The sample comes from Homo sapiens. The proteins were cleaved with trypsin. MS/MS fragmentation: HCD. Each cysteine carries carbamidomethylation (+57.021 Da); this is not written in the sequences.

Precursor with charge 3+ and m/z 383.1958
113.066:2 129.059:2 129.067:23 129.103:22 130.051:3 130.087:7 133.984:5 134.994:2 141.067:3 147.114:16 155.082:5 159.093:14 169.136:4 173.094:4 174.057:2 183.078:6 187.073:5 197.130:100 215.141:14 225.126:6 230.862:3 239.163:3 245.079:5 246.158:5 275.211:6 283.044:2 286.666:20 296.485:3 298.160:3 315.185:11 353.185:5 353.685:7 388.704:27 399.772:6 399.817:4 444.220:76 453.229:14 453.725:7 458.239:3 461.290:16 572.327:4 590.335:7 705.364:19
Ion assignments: y1-H2O at 129.10, y1-NH3 at 130.09, y1 at 147.11, immonium W at 159.09, internal AN[+0.9840] at 187.07, a2 at 215.14, b2-H2O at 225.13, internal N[+0.9840]E at 245.08, y2 at 275.21, y4-H2O++ at 286.67, internal WK at 315.19, y5++ at 353.19, y6++ at 388.70, y7-H2O++ at 444.22, y7++ at 453.23, y3 at 461.29, y4-H2O at 572.33, y4 at 590.34, y5 at 705.36
Putative IDs:
1) EIEAN[+0.9840]EWKK	very strong, 99%
PTMs: deamidation on N5
Molecular formula: C51H78N12O18
Calculated mass: 1146.5557 Da
Precursor mass error: +8.6 ppm
Backbone bonds with an ion: 7 of 8
Organism: Homo sapiens
Neutral mass: 1146.566 Da
Order taken from the database: E1-I2